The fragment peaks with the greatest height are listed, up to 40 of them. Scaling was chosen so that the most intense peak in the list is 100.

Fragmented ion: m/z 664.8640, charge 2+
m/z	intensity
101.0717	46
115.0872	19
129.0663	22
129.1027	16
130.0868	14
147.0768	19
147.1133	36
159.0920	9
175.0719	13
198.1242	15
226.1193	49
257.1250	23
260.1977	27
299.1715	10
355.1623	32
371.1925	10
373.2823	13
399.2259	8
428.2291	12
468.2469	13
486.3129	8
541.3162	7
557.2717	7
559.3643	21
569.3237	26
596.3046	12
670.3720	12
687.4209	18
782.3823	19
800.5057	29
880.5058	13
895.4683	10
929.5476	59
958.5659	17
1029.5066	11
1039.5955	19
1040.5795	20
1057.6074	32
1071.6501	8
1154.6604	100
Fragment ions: y1 = 147.1133 | y2 = 260.1977 | y3 = 373.2823 | y4 = 559.3643 | y5 = 687.4209 | y6 = 800.5057 | y7 = 929.5476 | y8 = 1057.6074 | y9 = 1154.6604 | b2 = 175.0719 | y1-H2O = 129.1027 | y1-NH3 = 130.0868 | y8-H2O = 1039.5955 | y8-NH3 = 1040.5795 | y9-NH3++ = 569.3237 | a2 = 147.0768 | int PQ-CO = 198.1242 | int PQ = 226.1193 | int PQE = 355.1623 | int QEI = 371.1925 | int IQW = 428.2291 | int PQEI = 468.2469 | int IQWL = 541.3162 | int EIQW = 557.2717 | int PQEIQ = 596.3046 | int PQEIQW = 782.3823 | Q immonium = 101.0717 | W immonium = 159.0920
Best candidate: SSPQEIQWLLK (0.99)
Molecular formula: C61H97N15O18 | Theoretical neutral mass: 1327.7136 Da | Error: -0.1 ppm | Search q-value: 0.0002 | Source protein: Thermophilic serine proteinase (SRIMR7_31970, A0ABY3Z8Z8) | Protein positions: 459-469 | Order not shown by the fragments: none

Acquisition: The biological source of the sample is Streptomyces rimosus subsp. rimosus. Conditions of this sample: material: cells. Digestion: trypsin. The measurements were made on Q Exactive HF. Fragment peaks have been charge-reduced to 1+ wherever their charge could be determined.